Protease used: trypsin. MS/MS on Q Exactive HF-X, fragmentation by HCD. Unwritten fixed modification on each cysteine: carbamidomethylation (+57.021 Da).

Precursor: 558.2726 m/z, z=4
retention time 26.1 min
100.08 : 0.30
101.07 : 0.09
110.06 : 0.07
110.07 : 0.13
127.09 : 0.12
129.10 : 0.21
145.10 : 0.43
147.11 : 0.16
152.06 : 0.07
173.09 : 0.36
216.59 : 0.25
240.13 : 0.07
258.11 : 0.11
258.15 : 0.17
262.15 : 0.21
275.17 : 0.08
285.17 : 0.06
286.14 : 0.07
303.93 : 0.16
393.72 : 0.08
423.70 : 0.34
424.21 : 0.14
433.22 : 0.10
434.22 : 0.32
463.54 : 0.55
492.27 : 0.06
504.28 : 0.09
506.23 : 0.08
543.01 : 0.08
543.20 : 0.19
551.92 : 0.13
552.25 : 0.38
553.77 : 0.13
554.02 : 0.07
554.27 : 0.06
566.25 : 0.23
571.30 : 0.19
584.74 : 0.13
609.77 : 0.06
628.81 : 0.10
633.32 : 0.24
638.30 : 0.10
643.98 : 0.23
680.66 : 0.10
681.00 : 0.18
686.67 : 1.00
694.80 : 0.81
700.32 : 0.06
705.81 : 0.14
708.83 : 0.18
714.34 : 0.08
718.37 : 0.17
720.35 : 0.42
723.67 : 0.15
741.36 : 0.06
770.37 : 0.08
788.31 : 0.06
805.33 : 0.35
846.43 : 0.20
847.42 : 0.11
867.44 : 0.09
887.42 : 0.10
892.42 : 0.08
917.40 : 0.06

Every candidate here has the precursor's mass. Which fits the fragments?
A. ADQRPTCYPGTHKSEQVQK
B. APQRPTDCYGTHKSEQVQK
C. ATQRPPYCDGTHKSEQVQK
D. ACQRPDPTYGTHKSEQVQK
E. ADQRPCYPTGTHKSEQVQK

C
Matching the b and y ions to the spectrum gives 6 for A, 6 for B, 12 for C, 6 for D and 6 for E.

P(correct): 0.99
Interpreted peaks: immonium Q 101.07, immonium H 110.07, y1-18 129.10, a2 145.10, y1 147.11, b2 173.09, y2-17 258.15, y2 275.17, y8(2+) 492.27, precursor-18(4+) 553.77, precursor-18(4+) iso1 554.02, y10(2+) 571.30, y11(2+) 628.81, y16(3+) 643.98, y17(3+) 686.67, y12-17(2+) 700.32, y12(2+) 708.83, y6 718.37, y18(3+) 720.35, y15(2+) 887.42
Probable co-eluting peptide: RCTSEGNPHELESR [z=3] - y2 262.15, y4 504.28, y5 633.32, b7 805.33, y7 867.44